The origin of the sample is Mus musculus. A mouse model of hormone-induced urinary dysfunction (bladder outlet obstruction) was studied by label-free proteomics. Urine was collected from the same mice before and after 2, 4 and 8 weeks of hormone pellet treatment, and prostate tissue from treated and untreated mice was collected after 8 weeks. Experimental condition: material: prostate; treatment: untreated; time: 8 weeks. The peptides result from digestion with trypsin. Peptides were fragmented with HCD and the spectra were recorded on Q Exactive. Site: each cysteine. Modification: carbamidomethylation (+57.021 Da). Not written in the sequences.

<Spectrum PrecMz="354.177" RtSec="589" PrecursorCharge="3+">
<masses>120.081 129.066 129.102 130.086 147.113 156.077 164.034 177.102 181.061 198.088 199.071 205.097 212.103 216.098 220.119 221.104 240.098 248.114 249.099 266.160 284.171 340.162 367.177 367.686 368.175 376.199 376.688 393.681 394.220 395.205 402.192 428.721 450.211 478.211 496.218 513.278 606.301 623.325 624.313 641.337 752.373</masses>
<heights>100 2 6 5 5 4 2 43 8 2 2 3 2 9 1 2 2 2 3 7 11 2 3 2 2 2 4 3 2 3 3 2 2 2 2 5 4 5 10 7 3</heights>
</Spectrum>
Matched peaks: imm F (120.081), a2 (177.102), y2 (284.171), y5-NH3 (624.313), SQ internal (216.098), y2-H2O (266.160), y5 (641.337), y1-H2O (129.102), y4 (513.278), y1 (147.113), y5-H2O (623.325), y1-NH3 (130.086), y6-NH3++ (376.688), y3-NH3 (395.205), y6-NH3 (752.373), b2 (205.097), y3-H2O (394.220), y7++ (428.721), y6-H2O++ (376.199), SQ-H2O internal (198.088)
Suggested sequence: GFSQQTQHK (0.99)
PTMs: none | Matched intensity: 81% | Neutral mass: 1059.509 Da